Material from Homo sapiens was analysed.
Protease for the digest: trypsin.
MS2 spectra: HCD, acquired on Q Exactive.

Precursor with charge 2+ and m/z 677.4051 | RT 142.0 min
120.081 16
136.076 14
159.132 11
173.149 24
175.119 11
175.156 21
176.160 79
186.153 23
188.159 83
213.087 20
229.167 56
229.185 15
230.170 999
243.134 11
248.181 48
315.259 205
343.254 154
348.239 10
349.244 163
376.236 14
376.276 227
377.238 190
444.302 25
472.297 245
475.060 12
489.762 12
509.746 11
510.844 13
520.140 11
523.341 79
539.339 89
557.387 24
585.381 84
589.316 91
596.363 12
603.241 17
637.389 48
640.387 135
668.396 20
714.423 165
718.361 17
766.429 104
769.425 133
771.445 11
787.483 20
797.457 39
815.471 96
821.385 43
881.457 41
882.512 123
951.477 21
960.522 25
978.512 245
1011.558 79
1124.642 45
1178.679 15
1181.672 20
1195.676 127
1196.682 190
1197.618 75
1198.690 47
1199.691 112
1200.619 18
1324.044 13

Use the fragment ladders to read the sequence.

With m/z 677.4051 and charge 2+, the precursor has a neutral mass of 1352.796 Da.

y ladder, read from the C-terminal end, beginning with water plus a proton (19.018):
y1 376.276: +357.258 = K(+229.16)
y2 539.339: +163.063 = Y
y3 640.387: +101.048 = T
y4 769.425: +129.038 = E
y5 882.512: +113.087 = L/I
y6 1011.558: +129.046 = E
Gap between the last y ion and the whole peptide (MH+): 342.24 = L/I with the terminal +229.16

The b series goes from the N-terminus, and its starting value is a proton (1.007):
b1 343.254: +342.247 = L/I with the terminal +229.16
b2 472.297: +129.043 = E
b3 585.381: +113.084 = L/I
b4 714.423: +129.042 = E
b5 815.471: +101.048 = T
Delta mass, final b ion to full peptide (MH+ minus water): 520.32 = a gap that may be K(+229.16) + Y (this step gives no order)

The matching sequence is (+229.16)-IELETYK(+229.16), which has a calculated mass of 1352.796 Da. The masses do not tell L from I, so that choice is not read from the ladders.

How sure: secure
Ions assigned:
y1	376.276
y2	539.339
y3	640.387
y4	769.425
y5	882.512
y6	1011.558
b1	343.254
b2	472.297
b3	585.381
b4	714.423
b5	815.471
b5-18	797.457
b6-18	960.522
a1	315.259
a2	444.302
a3	557.387
prec-18^2+	668.396
Y immonium	136.076
cleaved tag	230.170